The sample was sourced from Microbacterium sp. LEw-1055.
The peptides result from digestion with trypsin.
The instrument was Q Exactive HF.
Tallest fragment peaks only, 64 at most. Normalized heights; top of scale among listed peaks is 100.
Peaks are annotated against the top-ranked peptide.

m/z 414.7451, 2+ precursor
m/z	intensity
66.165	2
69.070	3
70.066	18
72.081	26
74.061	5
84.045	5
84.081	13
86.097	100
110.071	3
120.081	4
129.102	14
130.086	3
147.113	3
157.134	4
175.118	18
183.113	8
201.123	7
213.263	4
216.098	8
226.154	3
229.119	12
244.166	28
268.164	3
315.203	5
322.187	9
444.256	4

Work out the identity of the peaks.
y1 147.11
y2 244.17
y3 315.20
b2 229.12
y1-H2O 129.10
y1-NH3 130.09
y2-H2O 226.15
a2 201.12
internal VAP 268.16
Imm-P 70.07
Imm-V 72.08
Imm-K-NH3 84.08
Imm-L/I 86.10

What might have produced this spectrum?
- LDVSVAPK | confident, 98%

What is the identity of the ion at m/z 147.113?
The ion y1 gives the peak at m/z 147.113; it corresponds to the last residue (K), charge 1+.

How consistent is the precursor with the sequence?
Theoretical m/z = 414.7449, thus error = +0.5 ppm.

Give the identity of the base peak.
The signal at m/z 86.097 is annotated Imm-L/I: the immonium ion of leucine or isoleucine.